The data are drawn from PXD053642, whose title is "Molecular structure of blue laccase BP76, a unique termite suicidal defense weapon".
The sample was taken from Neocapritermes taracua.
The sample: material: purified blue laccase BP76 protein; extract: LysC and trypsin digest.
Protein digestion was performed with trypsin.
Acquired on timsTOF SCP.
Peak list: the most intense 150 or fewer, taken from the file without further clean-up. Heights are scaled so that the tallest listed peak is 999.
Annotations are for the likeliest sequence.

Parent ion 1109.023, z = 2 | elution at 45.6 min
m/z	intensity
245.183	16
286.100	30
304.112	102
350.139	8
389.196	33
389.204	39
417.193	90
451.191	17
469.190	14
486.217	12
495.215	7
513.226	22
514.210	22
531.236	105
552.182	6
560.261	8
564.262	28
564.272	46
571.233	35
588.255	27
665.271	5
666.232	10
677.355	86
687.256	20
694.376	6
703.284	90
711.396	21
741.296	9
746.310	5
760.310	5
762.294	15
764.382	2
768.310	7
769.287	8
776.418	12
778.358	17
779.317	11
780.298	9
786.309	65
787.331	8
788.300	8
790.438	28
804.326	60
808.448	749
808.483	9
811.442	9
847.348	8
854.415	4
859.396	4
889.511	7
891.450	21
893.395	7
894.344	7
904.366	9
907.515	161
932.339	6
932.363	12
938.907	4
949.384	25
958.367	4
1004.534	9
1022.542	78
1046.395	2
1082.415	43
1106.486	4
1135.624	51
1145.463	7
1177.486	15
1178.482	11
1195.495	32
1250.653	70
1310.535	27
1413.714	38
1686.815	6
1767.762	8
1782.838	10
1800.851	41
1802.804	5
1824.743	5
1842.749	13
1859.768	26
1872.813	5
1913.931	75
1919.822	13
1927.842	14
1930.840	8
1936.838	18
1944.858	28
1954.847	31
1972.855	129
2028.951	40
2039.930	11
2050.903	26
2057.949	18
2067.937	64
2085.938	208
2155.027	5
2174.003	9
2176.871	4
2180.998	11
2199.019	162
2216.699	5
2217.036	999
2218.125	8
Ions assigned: {"245.18": "y2", "711.40": "y6", "808.45": "y7", "907.52": "y8", "1022.54": "y9", "1135.62": "y10", "1250.65": "y11", "1413.71": "y12", "1686.82": "y15", "1800.85": "y16", "1913.93": "y17", "2028.95": "y18", "304.11": "b3", "417.19": "b4", "531.24": "b5", "588.26": "b6", "703.28": "b7", "804.33": "b8", "1082.42": "b10", "1195.50": "b11", "1310.54": "b12", "1859.77": "b17", "1972.86": "b18", "2085.94": "b19", "790.44": "y7-H2O", "889.51": "y8-H2O", "1004.53": "y9-H2O", "1782.84": "y16-H2O", "286.10": "b3-H2O", "513.23": "b5-H2O", "514.21": "b5-NH3", "571.23": "b6-NH3", "786.31": "b8-H2O", "949.38": "b9-H2O", "1177.49": "b11-H2O", "1842.75": "b17-NH3", "1954.85": "b18-H2O", "2067.94": "b19-H2O", "389.20": "a4", "560.26": "a6", "1944.86": "a18", "2057.95": "a19", "2217.04": "prec", "451.19": "PDHT internal", "564.27": "PDHTL internal", "677.36": "PDHTLL internal", "1178.48": "b11-H2O 13C"}
Possible peptides:
  STDLNGDTYDLDVPDHTLLI - 99%
Mods: none; Elemental formula: C96H149N23O37; Backbone bonds with an ion: 16 of 19; From protein: Laccase BP76 (A0A0S3AND7); Residues: 204-223; Termini: one end was not made by the enzyme